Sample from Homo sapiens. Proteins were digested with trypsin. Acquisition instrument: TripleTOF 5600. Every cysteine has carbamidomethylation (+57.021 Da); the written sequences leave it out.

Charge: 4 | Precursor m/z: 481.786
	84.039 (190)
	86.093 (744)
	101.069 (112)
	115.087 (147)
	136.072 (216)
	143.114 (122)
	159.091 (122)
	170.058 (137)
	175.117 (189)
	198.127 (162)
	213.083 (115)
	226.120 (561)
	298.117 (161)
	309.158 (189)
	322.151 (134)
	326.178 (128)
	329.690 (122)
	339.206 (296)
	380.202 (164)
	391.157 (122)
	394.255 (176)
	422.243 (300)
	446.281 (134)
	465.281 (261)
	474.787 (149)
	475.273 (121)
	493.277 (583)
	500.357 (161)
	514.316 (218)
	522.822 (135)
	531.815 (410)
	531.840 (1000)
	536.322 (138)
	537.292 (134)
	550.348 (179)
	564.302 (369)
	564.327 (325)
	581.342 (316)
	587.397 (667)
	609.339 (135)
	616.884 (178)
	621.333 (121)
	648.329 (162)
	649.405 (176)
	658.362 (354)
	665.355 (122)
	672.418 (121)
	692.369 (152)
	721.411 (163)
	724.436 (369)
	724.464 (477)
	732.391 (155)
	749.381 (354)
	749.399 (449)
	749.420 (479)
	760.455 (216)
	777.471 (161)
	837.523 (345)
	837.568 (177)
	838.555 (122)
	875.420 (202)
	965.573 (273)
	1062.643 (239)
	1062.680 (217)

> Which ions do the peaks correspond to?
immonium L/I 86.093; y1 175.117; a3 198.127; b3 226.120; int PGPG 309.158; int PGPGL 422.243; a6 465.281; y8-NH3 2+ 474.787; b6-H2O 475.273; b6 493.277; y4 500.357; y9-H2O 2+ 522.822; y9 2+ 531.815; y5 587.397; y11 2+ 616.884; b8 692.369; y6 724.436; b9 749.399; y7 837.523; y8 965.573; y9 1062.643

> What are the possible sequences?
{"APGPGLAQGLPQLHSLVLR": "99%"}

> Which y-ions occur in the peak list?
y1, y4, y5, y6, y7, y8, y9 and y11.